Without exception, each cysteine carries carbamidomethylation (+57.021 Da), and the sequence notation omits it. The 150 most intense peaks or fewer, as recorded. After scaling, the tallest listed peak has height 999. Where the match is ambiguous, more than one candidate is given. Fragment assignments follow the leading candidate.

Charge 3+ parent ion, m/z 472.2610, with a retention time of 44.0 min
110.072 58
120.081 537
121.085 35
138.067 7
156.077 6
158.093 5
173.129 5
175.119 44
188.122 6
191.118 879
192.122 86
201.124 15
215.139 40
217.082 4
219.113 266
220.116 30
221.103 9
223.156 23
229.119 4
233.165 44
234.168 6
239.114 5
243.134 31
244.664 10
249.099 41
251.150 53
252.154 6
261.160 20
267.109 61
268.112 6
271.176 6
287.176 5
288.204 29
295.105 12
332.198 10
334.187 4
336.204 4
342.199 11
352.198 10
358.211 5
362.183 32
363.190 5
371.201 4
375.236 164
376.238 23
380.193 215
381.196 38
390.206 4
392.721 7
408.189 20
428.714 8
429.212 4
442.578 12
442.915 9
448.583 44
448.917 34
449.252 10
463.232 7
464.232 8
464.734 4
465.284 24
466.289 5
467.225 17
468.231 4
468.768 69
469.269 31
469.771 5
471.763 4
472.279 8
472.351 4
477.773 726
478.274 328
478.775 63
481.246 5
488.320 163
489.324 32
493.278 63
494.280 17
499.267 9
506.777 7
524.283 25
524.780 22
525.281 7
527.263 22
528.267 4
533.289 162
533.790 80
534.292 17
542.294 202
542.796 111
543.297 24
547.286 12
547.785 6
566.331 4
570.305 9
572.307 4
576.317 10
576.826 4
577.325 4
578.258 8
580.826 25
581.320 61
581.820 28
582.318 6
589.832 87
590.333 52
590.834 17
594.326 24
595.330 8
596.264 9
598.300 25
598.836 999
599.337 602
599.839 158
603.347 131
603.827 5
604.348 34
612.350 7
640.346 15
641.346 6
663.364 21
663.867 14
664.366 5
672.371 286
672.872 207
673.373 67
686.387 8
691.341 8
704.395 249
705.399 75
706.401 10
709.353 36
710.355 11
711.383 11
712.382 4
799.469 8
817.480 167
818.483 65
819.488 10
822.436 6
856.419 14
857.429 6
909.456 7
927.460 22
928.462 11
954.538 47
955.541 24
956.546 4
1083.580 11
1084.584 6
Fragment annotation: 175.12 (y1+) | 288.20 (y2+) | 375.24 (y3+) | 188.12 (y3++) | 488.32 (y4+) | 244.66 (y4++) | 603.35 (y5+) | 704.40 (y6+) | 817.48 (y7+) | 954.54 (y8+) | 477.77 (y8++) | 1083.58 (y9+) | 542.29 (y9++) | 598.84 (y10++) | 672.37 (y11++) | 448.58 (y11+++) | 219.11 (b2+) | 332.20 (b3+) | 598.30 (b5+) | 711.38 (b6+) | 927.46 (b8+) | 464.23 (b8++) | 158.09 (y1-NH3+) | 271.18 (y2-NH3+) | 358.21 (y3-NH3+) | 686.39 (y6-H2O+) | 799.47 (y7-H2O+) | 468.77 (y8-H2O++) | 533.29 (y9-H2O++) | 589.83 (y10-H2O++) | 663.36 (y11-H2O++) | 909.46 (b8-H2O+) | 191.12 (a2+) | 570.31 (a5+) | 173.13 (LS-CO internal) | 201.12 (LS internal) | 215.14 (LT internal) | 217.08 (TD internal) | 223.16 (HL-CO internal) | 229.12 (DL internal) | 233.17 (FL-CO internal) | 239.11 (EH-CO internal) | 243.13 (LE internal) | 249.10 (EH-H2O internal) | 251.15 (HL internal) | 261.16 (FL internal) | 267.11 (EH internal) | 334.19 (HLT-H2O internal) | 352.20 (HLT internal) | 362.18 (LEH-H2O internal) | 380.19 (LEH internal) | 390.21 (FLE internal) | 467.23 (HLTD internal) | 493.28 (LEHL internal) | 527.26 (FLEH internal) | 110.07 (imm(H)) | 120.08 (imm(F)) | 121.09 (imm(F) iso1) | 192.12 (a2+ iso1) | 220.12 (b2+ iso1) | 234.17 (FL-CO internal iso1) | 252.15 (HL internal iso1) | 268.11 (EH internal iso1) | 363.19 (LEH-H2O internal iso1) | 376.24 (y3+ iso1) | 381.20 (LEH internal iso1) | 448.92 (y11+++ iso1) | 449.25 (y11+++ iso2) | 464.73 (b8++ iso1) | 468.23 (HLTD internal iso1) | 469.27 (y8-H2O++ iso1) | 469.77 (y8-H2O++ iso2) | 478.27 (y8++ iso1) | 478.78 (y8++ iso2) | 489.32 (y4+ iso1) | 494.28 (LEHL internal iso1) | 528.27 (FLEH internal iso1) | 533.79 (y9-H2O++ iso1) | 534.29 (y9-H2O++ iso2) | 542.80 (y9++ iso1) | 543.30 (y9++ iso2) | 590.33 (y10-H2O++ iso1) | 590.83 (y10-H2O++ iso2) | 599.34 (y10++ iso1) | 599.84 (y10++ iso2) | 604.35 (y5+ iso1) | 663.87 (y11-H2O++ iso1) | 664.37 (y11-H2O++ iso2) | 672.87 (y11++ iso1) | 673.37 (y11++ iso2) | 705.40 (y6+ iso1) | 706.40 (y6+ iso2) | 712.38 (b6+ iso1) | 818.48 (y7+ iso1) | 819.49 (y7+ iso2) | 928.46 (b8+ iso1) | 955.54 (y8+ iso1) | 956.55 (y8+ iso2) | 1084.58 (y9+ iso1)
Best match: AFLEHLTDLSIR, secure, 99%
Mods: none | Chemical formula: C64H103N17O19 | Explained intensity: 94% | Backbone bonds with an ion: 11 of 11

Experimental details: Recorded for this sample: run type: standard. Precursors were fragmented using HCD. The sample consists of synthetic peptides.